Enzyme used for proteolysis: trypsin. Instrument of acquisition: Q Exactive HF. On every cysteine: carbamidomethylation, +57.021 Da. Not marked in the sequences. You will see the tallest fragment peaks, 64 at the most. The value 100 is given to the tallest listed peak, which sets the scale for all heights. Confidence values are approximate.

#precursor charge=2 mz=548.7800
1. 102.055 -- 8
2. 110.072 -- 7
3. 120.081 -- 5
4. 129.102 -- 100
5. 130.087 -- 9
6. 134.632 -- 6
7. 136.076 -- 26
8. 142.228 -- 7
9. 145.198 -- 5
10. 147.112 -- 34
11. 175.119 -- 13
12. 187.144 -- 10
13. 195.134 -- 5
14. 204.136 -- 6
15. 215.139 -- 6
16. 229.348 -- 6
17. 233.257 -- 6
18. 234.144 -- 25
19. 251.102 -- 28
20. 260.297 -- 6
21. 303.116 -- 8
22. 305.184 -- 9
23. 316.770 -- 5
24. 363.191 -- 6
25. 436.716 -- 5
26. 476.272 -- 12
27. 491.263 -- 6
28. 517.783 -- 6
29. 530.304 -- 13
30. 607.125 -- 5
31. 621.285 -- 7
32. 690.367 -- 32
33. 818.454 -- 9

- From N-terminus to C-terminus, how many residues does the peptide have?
  The peptide is 9 residues long.

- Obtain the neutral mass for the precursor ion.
  1095.545 Da, i.e. (m/z − 1.00728) × 2.

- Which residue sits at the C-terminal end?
  K = lysine.

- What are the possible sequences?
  {"DYKVDLESK": 0.99}

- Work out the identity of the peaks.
  y1-H2O 129.102
y1 147.112
y6 690.367
a2 251.102
Imm-Y 136.076
y2 234.144
y4 476.272
y7 818.454
y1-NH3 130.087
Imm-E 102.055
b5 621.285
y8²⁺ 491.263
y3 363.191